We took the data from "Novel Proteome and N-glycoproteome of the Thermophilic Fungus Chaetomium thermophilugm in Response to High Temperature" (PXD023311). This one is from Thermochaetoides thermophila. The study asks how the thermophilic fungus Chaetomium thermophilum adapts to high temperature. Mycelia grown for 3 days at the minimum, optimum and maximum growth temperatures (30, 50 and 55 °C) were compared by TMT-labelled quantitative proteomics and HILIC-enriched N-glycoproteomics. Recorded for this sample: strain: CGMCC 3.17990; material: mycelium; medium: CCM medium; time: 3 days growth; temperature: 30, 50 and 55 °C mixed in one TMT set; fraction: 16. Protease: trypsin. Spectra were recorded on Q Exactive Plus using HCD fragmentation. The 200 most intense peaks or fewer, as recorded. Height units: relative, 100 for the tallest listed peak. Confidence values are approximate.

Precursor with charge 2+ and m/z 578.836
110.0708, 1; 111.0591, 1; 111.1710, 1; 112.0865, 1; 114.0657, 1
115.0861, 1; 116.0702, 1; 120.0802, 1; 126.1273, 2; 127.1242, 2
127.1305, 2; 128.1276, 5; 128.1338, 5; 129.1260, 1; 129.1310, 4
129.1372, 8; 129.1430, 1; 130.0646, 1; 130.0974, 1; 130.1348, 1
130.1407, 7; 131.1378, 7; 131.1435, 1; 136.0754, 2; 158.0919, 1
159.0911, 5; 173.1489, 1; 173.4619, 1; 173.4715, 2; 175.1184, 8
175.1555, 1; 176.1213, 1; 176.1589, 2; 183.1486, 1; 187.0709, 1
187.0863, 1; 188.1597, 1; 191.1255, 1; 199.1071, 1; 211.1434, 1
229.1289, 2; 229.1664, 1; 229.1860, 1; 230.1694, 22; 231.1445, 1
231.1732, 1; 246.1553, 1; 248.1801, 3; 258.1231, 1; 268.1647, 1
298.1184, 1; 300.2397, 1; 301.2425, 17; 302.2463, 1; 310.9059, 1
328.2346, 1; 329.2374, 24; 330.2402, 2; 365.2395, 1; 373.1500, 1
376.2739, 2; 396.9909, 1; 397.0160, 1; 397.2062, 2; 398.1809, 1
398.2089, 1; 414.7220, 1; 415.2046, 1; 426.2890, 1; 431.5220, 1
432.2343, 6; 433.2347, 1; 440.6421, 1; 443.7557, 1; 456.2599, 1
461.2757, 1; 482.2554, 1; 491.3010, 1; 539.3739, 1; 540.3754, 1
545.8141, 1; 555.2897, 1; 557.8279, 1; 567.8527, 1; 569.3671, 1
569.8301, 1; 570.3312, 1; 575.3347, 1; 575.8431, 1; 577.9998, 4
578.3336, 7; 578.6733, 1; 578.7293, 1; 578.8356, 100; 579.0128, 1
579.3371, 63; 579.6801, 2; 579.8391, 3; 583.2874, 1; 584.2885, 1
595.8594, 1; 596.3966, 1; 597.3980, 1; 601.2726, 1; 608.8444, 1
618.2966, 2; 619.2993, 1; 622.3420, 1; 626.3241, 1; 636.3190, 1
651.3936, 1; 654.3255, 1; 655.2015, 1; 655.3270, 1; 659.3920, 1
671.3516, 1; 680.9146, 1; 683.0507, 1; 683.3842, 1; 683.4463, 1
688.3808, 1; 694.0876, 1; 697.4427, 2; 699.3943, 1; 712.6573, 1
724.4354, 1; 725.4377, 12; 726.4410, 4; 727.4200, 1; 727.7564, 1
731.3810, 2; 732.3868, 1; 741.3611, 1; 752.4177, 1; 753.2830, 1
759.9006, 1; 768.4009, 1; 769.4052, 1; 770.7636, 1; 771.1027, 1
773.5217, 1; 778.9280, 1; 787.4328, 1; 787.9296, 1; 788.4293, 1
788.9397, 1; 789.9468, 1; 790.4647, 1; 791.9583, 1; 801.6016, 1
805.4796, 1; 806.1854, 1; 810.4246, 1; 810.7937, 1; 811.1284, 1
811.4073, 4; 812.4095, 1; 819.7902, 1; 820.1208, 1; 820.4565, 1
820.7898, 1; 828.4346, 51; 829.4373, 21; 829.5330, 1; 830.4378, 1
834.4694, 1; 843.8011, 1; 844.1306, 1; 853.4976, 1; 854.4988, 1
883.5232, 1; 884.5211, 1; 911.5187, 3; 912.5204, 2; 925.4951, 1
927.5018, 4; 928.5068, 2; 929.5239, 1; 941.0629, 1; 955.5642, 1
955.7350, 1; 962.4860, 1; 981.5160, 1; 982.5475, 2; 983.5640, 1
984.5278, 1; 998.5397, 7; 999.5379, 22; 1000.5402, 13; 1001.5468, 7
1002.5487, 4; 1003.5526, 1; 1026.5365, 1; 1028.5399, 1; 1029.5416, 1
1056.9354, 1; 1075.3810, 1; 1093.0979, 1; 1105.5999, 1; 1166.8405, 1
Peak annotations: immonium R-NH3 = 112.0865; reporter ion = 126.1273; reporter ion = 127.1242; reporter ion = 127.1305; reporter ion = 128.1276; reporter ion = 128.1338; reporter ion = 129.1260; reporter ion = 129.1310; reporter ion = 129.1372; reporter ion = 129.1430; reporter ion = 130.1348; reporter ion = 130.1407; reporter ion = 131.1378; reporter ion = 131.1435; y1-NH3+ = 158.0919; immonium W = 159.0911; y1+ = 175.1184; y1+ M+1 = 176.1213; int PL-CO = 183.1486; int GE = 187.0709; int PL = 211.1434; y2-NH3+ = 229.1289; tag ion = 230.1694; tag ion M+1 = 231.1732; y2+ = 246.1553; int WA = 258.1231; int PLG = 268.1647; a1+ = 301.2425; a1+ M+1 = 302.2463; b1+ = 329.2374; b1+ M+1 = 330.2402; int GEW = 373.1500; int PLGE = 397.2062; int PLGE M+1 = 398.2089; y7++ = 414.7220; y3-NH3+ = 415.2046; b2+ = 426.2890; y3+ = 432.2343; y3+ M+1 = 433.2347; b3+ = 539.3739; b3+ M+1 = 540.3754; prec-H2O++ = 569.8301; prec-H2O++ M+1 = 570.3312; prec++ = 578.8356; prec++ M+1 = 579.3371; prec++ M+2 = 579.8391; int PLGEW = 583.2874; int PLGEW M+1 = 584.2885; b4+ = 596.3966; b4+ M+1 = 597.3980; y5-NH3+ = 601.2726; y5+ = 618.2966; y5+ M+1 = 619.2993; int PLGEWA = 654.3255; int PLGEWA M+1 = 655.3270; a5+ = 697.4427; b5+ = 725.4377; b5+ M+1 = 726.4410; y6+ = 731.3810; y6+ M+1 = 732.3868; y7-H2O+ = 810.4246; y7-NH3+ = 811.4073; y7-NH3+ M+1 = 812.4095; y7+ = 828.4346; y7+ M+1 = 829.4373; y7+ M+2 = 830.4378; a6+ = 883.5232; a6+ M+1 = 884.5211; b6+ = 911.5187; b6+ M+1 = 912.5204; b7+ = 982.5475
Sequences that fit:
1. [TMT6plex]-VPLGEWAR (very strong, 99%)
Mods: a TMT 6/10/11-plex tag on the N-terminus; Bonds covered: 7 of 7; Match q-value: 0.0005; Residues whose order the peaks leave open: none